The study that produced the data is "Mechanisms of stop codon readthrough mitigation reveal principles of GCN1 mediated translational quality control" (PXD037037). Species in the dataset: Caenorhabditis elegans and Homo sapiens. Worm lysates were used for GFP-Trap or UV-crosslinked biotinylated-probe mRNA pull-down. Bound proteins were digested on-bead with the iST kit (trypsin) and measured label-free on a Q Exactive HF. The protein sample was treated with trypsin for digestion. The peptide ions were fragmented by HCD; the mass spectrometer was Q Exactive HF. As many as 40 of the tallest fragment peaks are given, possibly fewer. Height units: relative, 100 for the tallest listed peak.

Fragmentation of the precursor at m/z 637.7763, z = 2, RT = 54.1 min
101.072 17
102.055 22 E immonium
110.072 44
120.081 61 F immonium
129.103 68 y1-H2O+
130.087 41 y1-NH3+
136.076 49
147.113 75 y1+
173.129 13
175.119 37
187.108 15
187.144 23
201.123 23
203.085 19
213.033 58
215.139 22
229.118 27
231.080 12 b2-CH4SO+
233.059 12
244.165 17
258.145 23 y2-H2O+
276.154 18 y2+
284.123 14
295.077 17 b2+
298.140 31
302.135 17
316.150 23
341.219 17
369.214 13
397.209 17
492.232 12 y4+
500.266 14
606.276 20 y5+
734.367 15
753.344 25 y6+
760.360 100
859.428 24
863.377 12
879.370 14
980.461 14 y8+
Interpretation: M[Oxidation]M[Oxidation]NLFNSEEK, 99%
Modified residues: oxidation on M1 and oxidation on M2 | Mass error: +4.8 ppm | Bond coverage: 6 of 9 | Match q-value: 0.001